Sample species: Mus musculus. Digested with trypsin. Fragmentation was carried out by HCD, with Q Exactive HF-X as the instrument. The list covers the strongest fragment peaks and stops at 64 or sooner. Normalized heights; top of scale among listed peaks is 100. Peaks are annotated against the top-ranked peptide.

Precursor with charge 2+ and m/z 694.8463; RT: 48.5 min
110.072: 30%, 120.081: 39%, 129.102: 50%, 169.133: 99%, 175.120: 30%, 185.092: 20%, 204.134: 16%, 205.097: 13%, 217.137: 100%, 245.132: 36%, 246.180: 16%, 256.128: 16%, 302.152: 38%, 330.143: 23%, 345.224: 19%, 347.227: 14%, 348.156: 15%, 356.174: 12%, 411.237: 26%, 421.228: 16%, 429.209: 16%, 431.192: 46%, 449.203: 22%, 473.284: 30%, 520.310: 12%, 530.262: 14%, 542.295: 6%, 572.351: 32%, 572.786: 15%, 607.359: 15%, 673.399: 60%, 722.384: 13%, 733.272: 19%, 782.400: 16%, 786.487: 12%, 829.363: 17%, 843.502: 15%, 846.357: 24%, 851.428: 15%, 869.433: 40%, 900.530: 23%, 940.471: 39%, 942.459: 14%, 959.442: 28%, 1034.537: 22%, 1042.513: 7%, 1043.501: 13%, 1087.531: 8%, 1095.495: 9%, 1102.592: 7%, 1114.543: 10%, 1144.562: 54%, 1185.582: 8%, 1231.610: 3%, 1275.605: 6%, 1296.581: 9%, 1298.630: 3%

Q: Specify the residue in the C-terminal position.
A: K (lysine).

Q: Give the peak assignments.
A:
mz,ion
204.134,y2 +GK
520.310,y5 +STK
782.400,y7 +FD
869.433,y8 +S
940.471,y9 +A
1087.531,y10 +F
1144.562,y11 +G
572.786,y11^2
1275.605,y12 +M
245.132,b2 +LM
302.152,b3 +G
129.102,y1-H2O
851.428,y8-H2O
217.137,a2
120.081,imm. F

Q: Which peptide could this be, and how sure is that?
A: LMGFASFDSTKGK (confidence 99%)

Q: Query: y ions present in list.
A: y2, y5, y7, y8, y9, y10, y11 and y12.

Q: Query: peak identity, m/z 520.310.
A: Assignment for m/z 520.310: y5, i.e. the last 5 residues (STKGK), charge 1+.

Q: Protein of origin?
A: U4/U6.U5 small nuclear ribonucleoprotein 27 kDa protein (Snrnp27, Q8K194), residues 106 to 118.

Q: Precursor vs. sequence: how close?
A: The calculated m/z comes out at 694.8476, for an error of -1.8 ppm.